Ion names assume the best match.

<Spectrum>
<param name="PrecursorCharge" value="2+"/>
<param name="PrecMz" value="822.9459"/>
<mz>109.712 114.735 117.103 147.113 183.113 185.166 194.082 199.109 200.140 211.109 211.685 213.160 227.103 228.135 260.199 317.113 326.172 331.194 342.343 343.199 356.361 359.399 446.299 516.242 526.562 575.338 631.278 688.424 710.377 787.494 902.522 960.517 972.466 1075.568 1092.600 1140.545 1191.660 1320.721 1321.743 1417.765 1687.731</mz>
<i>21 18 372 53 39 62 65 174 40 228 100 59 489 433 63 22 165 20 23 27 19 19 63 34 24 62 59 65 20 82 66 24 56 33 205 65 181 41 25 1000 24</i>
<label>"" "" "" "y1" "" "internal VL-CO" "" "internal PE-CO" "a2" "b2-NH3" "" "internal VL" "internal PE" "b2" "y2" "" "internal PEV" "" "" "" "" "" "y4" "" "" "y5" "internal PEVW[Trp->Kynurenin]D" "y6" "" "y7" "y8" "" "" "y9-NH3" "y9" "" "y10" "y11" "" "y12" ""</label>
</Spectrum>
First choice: VQPEVW[Trp->Kynurenin]DVLESVIK (0.90)
Mods: oxidation to kynurenine on W6 | Chemical formula: C75H121N17O24 | Calculated mass: 1643.8770 Da | Precursor mass error: +0.1 ppm | Explained intensity: 78% | Bond coverage: 11 of 13 | Order taken from the database: V1-Q2, S11-V12

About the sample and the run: The biological source of the sample is Bacillus subtilis subsp. subtilis str. 168. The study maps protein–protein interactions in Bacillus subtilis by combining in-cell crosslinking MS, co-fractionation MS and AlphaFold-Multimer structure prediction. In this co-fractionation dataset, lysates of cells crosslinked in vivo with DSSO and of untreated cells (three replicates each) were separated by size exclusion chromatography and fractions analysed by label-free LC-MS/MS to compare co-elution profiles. Experimental condition: strain: 168. enzyme=trypsin. Spectra were acquired on Q Exactive.